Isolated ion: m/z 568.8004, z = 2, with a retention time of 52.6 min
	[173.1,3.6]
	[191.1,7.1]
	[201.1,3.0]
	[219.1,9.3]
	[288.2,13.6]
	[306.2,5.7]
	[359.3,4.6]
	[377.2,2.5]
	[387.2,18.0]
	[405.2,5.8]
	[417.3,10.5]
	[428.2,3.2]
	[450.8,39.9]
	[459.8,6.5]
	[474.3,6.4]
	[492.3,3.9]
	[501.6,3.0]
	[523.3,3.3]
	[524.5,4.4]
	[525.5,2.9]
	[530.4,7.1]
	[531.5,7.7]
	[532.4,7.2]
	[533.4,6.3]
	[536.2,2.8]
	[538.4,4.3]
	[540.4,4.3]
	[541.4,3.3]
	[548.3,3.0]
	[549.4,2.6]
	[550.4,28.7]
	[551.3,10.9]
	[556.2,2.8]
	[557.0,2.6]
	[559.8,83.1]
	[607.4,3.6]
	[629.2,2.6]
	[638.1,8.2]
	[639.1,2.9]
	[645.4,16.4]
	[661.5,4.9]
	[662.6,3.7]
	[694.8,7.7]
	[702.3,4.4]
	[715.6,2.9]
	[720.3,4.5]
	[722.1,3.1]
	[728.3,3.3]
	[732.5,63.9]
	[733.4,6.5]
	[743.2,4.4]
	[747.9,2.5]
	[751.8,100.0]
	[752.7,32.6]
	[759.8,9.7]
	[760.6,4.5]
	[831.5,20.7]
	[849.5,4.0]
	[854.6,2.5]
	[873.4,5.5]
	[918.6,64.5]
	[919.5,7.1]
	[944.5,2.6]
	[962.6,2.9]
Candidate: AFSVSDIEIR
Est. probability: 0.99
Monoisotopic mass: 1135.5873 Da | Precursor mass error: -1.0 ppm | Backbone bonds with an ion: 8 of 9 | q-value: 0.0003 | Neutral mass: 1135.586 Da | Stretches of unproven order: A1-F2
Peak annotations: 417.3 is y3 +EIR, 530.4 is y4 +I, 645.4 is y5 +D, 732.5 is y6 +S, 831.5 is y7 +V, 918.6 is y8 +S, 459.8 is y8++, 219.1 is b2 +AF, 306.2 is b3 +S, 405.2 is b4 +V, 492.3 is b5 +S, 607.4 is b6 +D, 720.3 is b7 +I, 849.5 is b8 +E, 962.6 is b9 +I, 450.8 is y8-H2O++, 201.1 is b2-H2O, 288.2 is b3-H2O, 387.2 is b4-H2O, 474.3 is b5-H2O, 944.5 is b9-H2O, 191.1 is a2, 377.2 is a4, 559.8 is p-H2O++, 733.4 is y6 isotope, 919.5 is y8 isotope

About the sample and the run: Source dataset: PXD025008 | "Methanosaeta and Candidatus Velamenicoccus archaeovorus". Sample details: run type: fraction series; organism: Methanosaeta and Candidatus Velamenicoccus archaeovorus (enrichment culture); material: cells; medium: methanogenic medium with limonene as carbon source; extract: 10 000 S pellet (10kS cells); fraction: gel slice 10. Protease: trypsin. Setup: LTQ Orbitrap Velos, CID. The fragment scans are low resolution (about ±0.5 m/z).